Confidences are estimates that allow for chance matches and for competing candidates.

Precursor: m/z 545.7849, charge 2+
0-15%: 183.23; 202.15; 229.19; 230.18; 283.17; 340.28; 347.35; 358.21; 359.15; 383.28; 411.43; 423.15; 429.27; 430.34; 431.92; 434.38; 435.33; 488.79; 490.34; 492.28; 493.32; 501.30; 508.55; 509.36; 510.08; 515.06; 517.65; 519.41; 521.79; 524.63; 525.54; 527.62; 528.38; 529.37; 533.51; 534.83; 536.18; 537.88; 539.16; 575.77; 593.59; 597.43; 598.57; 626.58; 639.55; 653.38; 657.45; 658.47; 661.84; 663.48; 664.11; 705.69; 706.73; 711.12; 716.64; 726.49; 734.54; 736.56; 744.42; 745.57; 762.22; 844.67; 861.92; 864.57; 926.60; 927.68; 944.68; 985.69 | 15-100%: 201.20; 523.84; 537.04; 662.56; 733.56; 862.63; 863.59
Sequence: DIEADLSSIK
Estimated probability: 0.99
Modifications: none
Elemental formula: C46H79N11O19
Monoisotopic mass: 1089.5554 Da
Intensity explained: 72%
Precursor neutral mass: 1089.555 Da
Order taken from the database: D1-I2, D5-L6, S8-I9
Fragment matches:
y8: 862.63
y8 iso1: 863.59
y7: 733.56
y6: 662.56
p-H2O²⁺: 537.04
a2: 201.20
y7 iso1: 734.54
b2: 229.19
y4: 434.38
b7: 744.42
b3: 358.21
b4: 429.27
b6: 657.45
y8²⁺: 431.92
y3: 347.35
b9-H2O: 926.60
y6 iso1: 663.48
b4-H2O: 411.43
b9: 944.68
b7 iso1: 745.57
b7-H2O: 726.49
b9-H2O iso1: 927.68
b6 iso1: 658.47
y4 iso1: 435.33
b4 iso1: 430.34
b3 iso1: 359.15

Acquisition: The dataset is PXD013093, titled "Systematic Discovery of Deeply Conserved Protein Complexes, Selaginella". Sample from Selaginella moellendorffii. Sample conditions: run type: fraction series; material: green tissue; extract: native protein extract, size exclusion chromatography; fraction: SEC fraction 30. Proteolytic enzyme: trypsin. What were the spectra measured on? Orbitrap Fusion Lumos. Fragment masses are of low resolution, good to about 0.5 m/z.